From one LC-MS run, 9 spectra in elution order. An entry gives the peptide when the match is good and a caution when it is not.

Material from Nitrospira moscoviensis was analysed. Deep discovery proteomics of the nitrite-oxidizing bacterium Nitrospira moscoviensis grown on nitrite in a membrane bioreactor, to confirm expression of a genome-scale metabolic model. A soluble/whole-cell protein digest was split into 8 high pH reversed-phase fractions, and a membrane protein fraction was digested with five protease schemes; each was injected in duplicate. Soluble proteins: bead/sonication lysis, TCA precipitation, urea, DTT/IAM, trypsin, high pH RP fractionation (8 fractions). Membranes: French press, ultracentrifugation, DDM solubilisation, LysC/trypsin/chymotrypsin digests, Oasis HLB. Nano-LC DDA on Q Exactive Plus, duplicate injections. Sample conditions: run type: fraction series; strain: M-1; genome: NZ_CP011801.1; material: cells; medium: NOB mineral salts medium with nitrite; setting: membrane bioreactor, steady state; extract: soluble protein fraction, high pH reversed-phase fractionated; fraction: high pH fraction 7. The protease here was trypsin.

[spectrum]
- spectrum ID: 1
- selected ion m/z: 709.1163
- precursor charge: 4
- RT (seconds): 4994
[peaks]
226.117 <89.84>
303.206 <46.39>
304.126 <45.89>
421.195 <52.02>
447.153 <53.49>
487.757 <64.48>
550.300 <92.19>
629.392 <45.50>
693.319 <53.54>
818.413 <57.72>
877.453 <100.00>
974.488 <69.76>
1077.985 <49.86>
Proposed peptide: KAALFADYTAQHPPSLFPGAAQFVER as its M+1 isotope 0.60
Fragment matches:
  877.453 y8
  550.300 y4
  226.117 PGA internal
  974.488 y9
  487.757 y9^2+
  818.413 y15-NH3^2+

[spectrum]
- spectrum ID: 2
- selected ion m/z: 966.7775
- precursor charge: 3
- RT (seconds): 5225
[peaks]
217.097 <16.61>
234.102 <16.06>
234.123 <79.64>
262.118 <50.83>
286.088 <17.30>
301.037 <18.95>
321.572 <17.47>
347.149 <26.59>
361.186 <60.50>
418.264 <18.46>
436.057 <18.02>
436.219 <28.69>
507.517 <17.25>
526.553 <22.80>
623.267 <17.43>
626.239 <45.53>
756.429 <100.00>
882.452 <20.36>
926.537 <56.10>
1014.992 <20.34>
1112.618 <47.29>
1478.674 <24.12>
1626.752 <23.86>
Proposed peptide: NFVYEIC(cam)GC(cam)KPTWTMQSYVDTAVK as its M+1 isotope 0.60
Fragment matches:
  234.123 a2
  361.186 b3
  262.118 b2
  882.452 y8
  418.264 y4

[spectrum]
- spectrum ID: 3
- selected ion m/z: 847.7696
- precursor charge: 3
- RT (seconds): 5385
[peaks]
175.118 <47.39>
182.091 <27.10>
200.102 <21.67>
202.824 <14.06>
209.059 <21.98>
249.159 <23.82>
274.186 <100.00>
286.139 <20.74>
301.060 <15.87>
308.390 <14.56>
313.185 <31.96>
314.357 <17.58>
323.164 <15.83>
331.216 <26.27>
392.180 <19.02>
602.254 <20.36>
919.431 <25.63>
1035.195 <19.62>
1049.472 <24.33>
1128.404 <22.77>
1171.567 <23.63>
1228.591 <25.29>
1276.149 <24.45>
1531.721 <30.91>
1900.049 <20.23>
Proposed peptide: QAIQGIADVITTTGHVNVDFADVR as its M+1 isotope 0.80; else QAIQ(deam)GIADVITTTGHVNVDFADVR 0.05
Organism: Nitrospira moscoviensis
Fragment matches under the best match:
  274.186 y2
  175.118 y1
  313.185 b3
  182.091 b2-H2O
  1228.591 y11
  1171.567 y10
  200.102 b2
  286.139 ADV internal

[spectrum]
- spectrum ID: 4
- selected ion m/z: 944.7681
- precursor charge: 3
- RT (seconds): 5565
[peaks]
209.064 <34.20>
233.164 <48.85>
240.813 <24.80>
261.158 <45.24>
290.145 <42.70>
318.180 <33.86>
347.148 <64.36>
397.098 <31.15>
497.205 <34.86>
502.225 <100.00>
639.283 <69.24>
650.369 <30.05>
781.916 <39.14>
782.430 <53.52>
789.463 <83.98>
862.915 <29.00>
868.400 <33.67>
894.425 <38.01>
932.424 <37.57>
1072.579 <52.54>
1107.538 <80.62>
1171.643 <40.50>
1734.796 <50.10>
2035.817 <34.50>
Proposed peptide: IFGYEPGSVM(ox)PTYETFTAALHPDDR as its M+2 isotope 0.85
Organism: Nitrospira moscoviensis
Fragment matches:
  502.225 y4
  639.283 y5
  233.164 a2
  261.158 b2
  290.145 y2
  497.205 FGYE internal
  318.180 b3

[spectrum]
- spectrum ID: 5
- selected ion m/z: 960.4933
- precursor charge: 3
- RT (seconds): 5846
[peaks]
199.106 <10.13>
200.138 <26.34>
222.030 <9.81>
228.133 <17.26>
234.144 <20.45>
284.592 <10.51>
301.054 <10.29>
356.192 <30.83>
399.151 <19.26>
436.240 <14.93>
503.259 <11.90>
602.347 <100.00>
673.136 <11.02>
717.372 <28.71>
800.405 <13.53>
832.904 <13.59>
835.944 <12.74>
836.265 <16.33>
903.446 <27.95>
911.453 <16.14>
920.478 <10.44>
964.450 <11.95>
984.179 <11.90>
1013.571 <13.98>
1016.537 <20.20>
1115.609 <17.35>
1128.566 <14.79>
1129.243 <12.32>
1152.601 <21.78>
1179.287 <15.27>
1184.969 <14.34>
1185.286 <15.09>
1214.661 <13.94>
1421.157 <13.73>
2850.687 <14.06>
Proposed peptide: NLQFSPIKEGEEQYVVLWDPTGLSK as its M+2 isotope 0.90
Organism: Nitrospira moscoviensis
Fragment matches:
  602.347 y6
  356.192 b3
  717.372 y7
  903.446 y8
  200.138 a2
  234.144 y2
  1016.537 y9
  1115.609 y10
  228.133 b2
  1214.661 y11
  503.259 b4
  199.106 PT internal

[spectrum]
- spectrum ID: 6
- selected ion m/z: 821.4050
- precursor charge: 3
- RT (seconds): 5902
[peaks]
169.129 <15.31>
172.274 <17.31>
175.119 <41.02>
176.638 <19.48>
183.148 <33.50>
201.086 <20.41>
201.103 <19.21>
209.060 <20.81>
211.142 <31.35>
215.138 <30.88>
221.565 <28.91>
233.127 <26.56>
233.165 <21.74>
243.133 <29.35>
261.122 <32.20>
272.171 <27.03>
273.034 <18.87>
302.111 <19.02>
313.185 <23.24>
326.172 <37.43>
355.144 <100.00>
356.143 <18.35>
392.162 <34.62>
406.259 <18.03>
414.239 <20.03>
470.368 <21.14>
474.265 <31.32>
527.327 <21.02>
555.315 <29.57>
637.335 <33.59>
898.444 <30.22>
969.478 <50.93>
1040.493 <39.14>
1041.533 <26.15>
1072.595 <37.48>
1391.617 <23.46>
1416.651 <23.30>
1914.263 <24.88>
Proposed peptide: LEAAGIPYMVTGSMAANFYTTPR as its M+1 isotope 0.90
Organism: Nitrospira moscoviensis
Fragment matches:
  969.478 y8
  175.119 y1
  392.162 PYM internal
  637.335 y5
  474.265 y4
  215.138 a2
  898.444 y7
  555.315 b6
  243.133 b2
  272.171 y2
  1416.651 y13
  313.185 AAGI internal

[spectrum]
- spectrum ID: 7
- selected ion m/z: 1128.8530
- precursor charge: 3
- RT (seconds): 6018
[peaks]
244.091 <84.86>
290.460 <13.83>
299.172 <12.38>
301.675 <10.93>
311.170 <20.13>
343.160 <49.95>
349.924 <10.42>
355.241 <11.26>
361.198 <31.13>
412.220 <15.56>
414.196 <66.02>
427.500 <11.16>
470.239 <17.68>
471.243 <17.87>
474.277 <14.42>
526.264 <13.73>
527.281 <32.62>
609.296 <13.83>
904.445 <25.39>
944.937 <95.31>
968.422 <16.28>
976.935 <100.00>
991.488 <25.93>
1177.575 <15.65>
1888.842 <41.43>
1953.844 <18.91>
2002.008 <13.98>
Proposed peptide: DQVAIMFPVNTSGAPPFQC(cam)M(ox)GQSGGTTNIWR as its M+1 isotope 0.75; else DQVAIMFPVN(deam)TSGAPPFQC(cam)M(ox)GQSGGTTNIWR 0.10
Organism: Nitrospira moscoviensis
Fragment matches under the best match:
  976.935 y17^2+
  944.937 y17-CH4SO^2+
  244.091 b2
  414.196 b4
  343.160 b3
  527.281 b5
  361.198 y2
  991.488 y9
  904.445 y8
  311.170 PVN internal
  470.239 PPFQ internal
  968.422 y17-NH3^2+
  474.277 y3

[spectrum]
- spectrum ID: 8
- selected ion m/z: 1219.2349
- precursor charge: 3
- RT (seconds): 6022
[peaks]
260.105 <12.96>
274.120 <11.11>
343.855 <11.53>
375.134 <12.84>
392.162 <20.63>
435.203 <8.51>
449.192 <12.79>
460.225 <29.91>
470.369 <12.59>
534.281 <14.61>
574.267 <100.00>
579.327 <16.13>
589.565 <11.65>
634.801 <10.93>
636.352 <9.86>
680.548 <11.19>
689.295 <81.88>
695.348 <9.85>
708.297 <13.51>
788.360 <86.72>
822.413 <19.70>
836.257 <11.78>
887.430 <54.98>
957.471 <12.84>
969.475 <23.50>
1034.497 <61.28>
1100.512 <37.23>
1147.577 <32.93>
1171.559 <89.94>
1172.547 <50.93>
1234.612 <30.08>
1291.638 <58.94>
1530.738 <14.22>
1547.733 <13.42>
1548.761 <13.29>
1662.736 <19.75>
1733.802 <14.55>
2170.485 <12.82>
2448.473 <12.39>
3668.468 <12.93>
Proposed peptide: GASLLHGGEFMAPMYGLC(cam)VDQQGSLFVVDNGNNR as its M+2 isotope 0.99
Organism: Nitrospira moscoviensis
Fragment matches:
  574.267 y5
  1171.559 b12
  788.360 y7
  689.295 y6
  1034.497 y9
  1291.638 y12
  887.430 y8
  1100.512 b11
  1147.577 y10
  1234.612 y11
  460.225 y4
  969.475 b10
  392.162 PMY internal
  822.413 b9
  579.327 b6
  1530.738 y14-NH3
  1547.733 y14
  260.105 C(cam)V internal
  375.134 C(cam)VD internal
  274.120 LC(cam) internal
  634.801 b13^2+
  636.352 b7

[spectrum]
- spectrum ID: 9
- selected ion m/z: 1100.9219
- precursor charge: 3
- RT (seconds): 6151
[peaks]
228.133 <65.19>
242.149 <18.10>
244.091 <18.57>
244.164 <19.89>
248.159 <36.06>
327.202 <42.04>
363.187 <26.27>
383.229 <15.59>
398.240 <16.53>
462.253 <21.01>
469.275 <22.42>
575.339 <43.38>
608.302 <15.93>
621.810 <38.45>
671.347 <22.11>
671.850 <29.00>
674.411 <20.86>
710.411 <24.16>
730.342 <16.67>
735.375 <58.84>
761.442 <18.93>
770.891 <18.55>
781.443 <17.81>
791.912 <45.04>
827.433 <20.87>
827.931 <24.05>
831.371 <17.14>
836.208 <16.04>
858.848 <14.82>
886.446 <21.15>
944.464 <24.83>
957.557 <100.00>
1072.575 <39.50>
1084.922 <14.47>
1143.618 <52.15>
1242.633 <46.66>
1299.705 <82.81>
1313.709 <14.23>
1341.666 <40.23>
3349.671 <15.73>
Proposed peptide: NIVAAGLADKC(cam)EVQLAYAIGVADPVSVLVDTK as its M+1 isotope 0.99
Organism: Nitrospira moscoviensis
Fragment matches:
  957.557 y9
  1299.705 y13
  228.133 b2
  735.375 b14^2+
  1143.618 y11
  1242.633 b12
  791.912 b15^2+
  575.339 y5
  327.202 b3
  1341.666 b13
  1072.575 y10
  621.810 b12^2+
  248.159 y2
  671.850 b13^2+ isotope
  363.187 y3
  710.411 b8
  827.931 b16^2+ isotope
  469.275 b5
  671.347 b13^2+
  462.253 y4
  827.433 b16^2+
  674.411 y6
  761.442 y7
  242.149 QL internal
  398.240 b4
  383.229 PVSV internal